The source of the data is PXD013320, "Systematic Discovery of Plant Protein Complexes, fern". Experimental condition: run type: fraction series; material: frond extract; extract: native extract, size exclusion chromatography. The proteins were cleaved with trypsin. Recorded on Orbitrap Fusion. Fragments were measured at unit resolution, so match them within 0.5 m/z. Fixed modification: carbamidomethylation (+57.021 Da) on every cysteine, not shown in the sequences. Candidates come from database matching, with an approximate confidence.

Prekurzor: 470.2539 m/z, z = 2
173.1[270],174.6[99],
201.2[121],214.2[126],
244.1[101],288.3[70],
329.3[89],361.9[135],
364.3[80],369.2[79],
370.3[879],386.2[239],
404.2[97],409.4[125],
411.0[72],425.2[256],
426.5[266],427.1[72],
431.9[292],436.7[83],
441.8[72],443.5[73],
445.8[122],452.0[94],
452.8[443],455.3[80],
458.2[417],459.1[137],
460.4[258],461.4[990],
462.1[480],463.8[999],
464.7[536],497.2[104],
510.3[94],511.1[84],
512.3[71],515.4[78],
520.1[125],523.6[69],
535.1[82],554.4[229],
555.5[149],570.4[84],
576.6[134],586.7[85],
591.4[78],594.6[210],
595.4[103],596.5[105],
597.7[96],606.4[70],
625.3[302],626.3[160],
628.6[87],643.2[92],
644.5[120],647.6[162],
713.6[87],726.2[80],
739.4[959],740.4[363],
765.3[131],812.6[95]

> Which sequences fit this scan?
SLNAELHR
Probability: 99%
Competing matches: -

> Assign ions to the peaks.
173.1 a2+
201.2 b2+
369.2 b4-NH3+
370.3 y6++
386.2 b4+
425.2 y3+
461.4 precursor-H2O++
497.2 b5-H2O+
515.4 b5+
554.4 y4+
625.3 y5+
626.3 y5+ 13C
739.4 y6+
740.4 y6+ 13C
765.3 b7+

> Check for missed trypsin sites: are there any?
No site was missed.